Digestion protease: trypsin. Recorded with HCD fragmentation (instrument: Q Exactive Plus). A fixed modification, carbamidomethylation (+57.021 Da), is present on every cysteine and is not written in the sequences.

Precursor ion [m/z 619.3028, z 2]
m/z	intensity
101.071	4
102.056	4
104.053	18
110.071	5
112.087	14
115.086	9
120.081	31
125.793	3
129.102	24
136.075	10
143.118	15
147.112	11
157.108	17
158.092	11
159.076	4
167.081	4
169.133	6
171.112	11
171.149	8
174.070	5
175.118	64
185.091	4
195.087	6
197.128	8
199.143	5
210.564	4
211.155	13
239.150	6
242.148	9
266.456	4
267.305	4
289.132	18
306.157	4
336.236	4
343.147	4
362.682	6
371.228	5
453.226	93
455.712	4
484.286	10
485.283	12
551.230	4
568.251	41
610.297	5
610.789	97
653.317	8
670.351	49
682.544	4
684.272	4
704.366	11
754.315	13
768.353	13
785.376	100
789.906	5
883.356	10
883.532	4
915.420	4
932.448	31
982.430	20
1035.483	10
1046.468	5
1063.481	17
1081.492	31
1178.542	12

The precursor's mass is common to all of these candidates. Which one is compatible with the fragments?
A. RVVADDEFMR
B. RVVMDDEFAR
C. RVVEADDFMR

Which one? C, RVVEADDFMR.

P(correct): 0.99
Ions assigned: 175.118 -> y(1); 306.157 -> y(2); 453.226 -> y(3); 568.251 -> y(4); 754.315 -> y(6); 883.356 -> y(7); 982.430 -> y(8); 1081.492 -> y(9); 484.286 -> b(4); 670.351 -> b(6); 785.376 -> b(7); 932.448 -> b(8); 1063.481 -> b(9); 157.108 -> y(1)-H2O; 158.092 -> y(1)-NH3; 289.132 -> y(2)-NH3; 551.230 -> y(4)-NH3; 239.150 -> b(2)-NH3; 653.317 -> b(6)-NH3; 768.353 -> b(7)-NH3; 915.420 -> b(8)-NH3; 1046.468 -> b(9)-NH3; 1035.483 -> a(9); 610.297 -> precursor-H2O²⁺; 610.789 -> precursor-NH3²⁺; 171.149 -> internal VV-CO; 199.143 -> internal VV; 102.056 -> immonium E; 104.053 -> immonium M; 112.087 -> immonium R-NH3; 120.081 -> immonium F